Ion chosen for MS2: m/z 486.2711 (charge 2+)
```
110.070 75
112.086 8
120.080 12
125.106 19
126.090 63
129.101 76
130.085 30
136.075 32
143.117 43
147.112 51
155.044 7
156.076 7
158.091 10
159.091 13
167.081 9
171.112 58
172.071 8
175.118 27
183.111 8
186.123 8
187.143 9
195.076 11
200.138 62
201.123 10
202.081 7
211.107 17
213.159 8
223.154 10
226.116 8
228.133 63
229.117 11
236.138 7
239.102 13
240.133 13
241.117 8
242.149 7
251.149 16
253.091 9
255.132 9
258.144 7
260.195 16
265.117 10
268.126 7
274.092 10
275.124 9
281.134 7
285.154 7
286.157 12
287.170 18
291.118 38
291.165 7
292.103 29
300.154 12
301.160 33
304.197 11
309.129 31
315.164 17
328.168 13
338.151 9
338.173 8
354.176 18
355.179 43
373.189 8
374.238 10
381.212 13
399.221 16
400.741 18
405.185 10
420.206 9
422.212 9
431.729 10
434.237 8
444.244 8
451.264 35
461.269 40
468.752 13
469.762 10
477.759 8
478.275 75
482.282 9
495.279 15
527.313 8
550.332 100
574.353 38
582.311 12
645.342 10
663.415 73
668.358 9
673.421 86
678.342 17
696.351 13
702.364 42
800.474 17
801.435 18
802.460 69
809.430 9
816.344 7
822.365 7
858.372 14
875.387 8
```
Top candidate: unknown

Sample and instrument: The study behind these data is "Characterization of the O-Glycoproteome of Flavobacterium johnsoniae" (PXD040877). Source species: Flavobacterium johnsoniae UW101. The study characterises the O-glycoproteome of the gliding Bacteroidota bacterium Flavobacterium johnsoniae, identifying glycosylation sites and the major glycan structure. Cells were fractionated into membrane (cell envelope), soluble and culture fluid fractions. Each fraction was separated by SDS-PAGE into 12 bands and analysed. Proteins were cut into peptides with trypsin. The experiment used Orbitrap Fusion Lumos as its mass spectrometer.